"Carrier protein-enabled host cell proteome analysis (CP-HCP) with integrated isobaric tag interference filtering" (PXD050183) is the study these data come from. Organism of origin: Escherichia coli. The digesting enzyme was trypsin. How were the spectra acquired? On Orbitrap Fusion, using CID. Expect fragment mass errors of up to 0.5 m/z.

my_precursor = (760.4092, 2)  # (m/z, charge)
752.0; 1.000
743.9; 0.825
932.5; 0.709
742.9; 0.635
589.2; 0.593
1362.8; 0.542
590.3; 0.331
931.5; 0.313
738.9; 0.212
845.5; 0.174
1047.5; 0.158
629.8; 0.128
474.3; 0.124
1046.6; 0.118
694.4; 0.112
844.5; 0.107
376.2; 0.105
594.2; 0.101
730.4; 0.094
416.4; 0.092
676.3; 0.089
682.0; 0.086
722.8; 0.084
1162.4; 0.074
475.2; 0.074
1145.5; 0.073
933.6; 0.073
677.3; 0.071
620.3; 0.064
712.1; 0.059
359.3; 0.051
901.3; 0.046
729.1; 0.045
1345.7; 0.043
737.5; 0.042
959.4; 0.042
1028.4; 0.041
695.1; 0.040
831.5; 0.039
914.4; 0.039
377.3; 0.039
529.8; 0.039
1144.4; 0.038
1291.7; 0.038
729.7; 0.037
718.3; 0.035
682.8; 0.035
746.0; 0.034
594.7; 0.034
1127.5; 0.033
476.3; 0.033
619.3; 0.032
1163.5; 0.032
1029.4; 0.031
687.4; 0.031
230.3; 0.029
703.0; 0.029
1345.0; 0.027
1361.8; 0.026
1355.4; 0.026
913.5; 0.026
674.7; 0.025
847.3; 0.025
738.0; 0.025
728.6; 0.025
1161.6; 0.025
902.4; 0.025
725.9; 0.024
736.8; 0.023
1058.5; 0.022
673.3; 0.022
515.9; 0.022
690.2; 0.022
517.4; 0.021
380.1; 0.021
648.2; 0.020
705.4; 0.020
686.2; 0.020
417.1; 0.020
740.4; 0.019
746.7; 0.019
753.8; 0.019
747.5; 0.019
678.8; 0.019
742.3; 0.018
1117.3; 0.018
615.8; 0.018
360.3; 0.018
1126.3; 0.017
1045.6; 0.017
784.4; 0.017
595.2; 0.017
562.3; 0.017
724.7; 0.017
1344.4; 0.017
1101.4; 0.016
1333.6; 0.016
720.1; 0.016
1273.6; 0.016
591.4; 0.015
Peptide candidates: {"(tmt)-EDDSPQGSVK(tmt)": "99%"}
PTMs: a TMT 6/10/11-plex tag on the N-terminus and a TMT 6/10/11-plex tag on K10
Precursor mass error: +7.0 ppm
Share of listed intensity explained: 20%
Cleavages seen: 6 of 9
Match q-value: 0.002
Protein: Glucans biosynthesis glucosyltransferase H (mdoH, P62518)
Residues: 43-52
Precursor neutral mass: 1518.804 Da
Order taken from the database: P5-Q6, G7-V9
What each peak is: 376.2 [y(1)] | 474.3 [b(2)] | 589.2 [b(3)] | 619.3 [y(4)] | 648.2 [a(4)] | 676.3 [b(4)] | 730.4 [y(5)-NH3] | 844.5 [y(6)] | 901.3 [b(6)] | 902.4 [b(6)+i] | 913.5 [y(7)-H2O] | 914.4 [y(7)-NH3] | 931.5 [y(7)] | 1046.6 [y(8)] | 1127.5 [b(9)-NH3] | 1144.4 [b(9)] | 1161.6 [y(9)]